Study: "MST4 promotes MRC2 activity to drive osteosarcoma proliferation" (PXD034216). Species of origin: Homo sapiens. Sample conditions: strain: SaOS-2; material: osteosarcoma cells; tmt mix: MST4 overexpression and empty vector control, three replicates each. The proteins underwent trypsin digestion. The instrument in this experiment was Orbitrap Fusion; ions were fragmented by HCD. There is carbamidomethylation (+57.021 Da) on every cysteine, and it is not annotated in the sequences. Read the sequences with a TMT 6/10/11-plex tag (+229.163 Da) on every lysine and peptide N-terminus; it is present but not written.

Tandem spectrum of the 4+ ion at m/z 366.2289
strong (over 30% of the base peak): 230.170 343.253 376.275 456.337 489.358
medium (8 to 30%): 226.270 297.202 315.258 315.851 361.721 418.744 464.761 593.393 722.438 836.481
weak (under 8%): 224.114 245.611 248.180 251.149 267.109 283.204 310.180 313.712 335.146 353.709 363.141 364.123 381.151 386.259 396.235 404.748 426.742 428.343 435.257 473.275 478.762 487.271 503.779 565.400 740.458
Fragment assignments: 376.275 -> y1 +K; 489.358 -> y2 +L; 313.712 -> y3++ +H; 740.458 -> y4 +N; 435.257 -> y5++ +E; 503.779 -> y6++ +H; 343.253 -> b1 +L; 456.337 -> b2 +L; 593.393 -> b3 +H; 297.202 -> b3++; 722.438 -> b4 +E; 361.721 -> b4++; 836.481 -> b5 +N; 418.744 -> b5++; 487.271 -> b6++ +H; 426.742 -> y5-NH3++; 478.762 -> b6-NH3++; 315.258 -> a1; 428.343 -> a2; 565.400 -> a3; 251.149 -> internal LH; 267.109 -> internal HE; 363.141 -> internal HEN-H2O; 381.151 -> internal HEN; 230.170 -> intact tag
Sequence: LLHENHLK (0.99)
Modifications: only the fixed ones
Elemental formula: C61[13C]8H114N16[15N]2O16
Precursor mass error: -0.3 ppm
Explained intensity: 82%
Backbone bonds with an ion: 7 of 7
From protein: Anoctamin-6 (ANO6, Q4KMQ2)
Species: Homo sapiens
Measured neutral mass: 1460.886 Da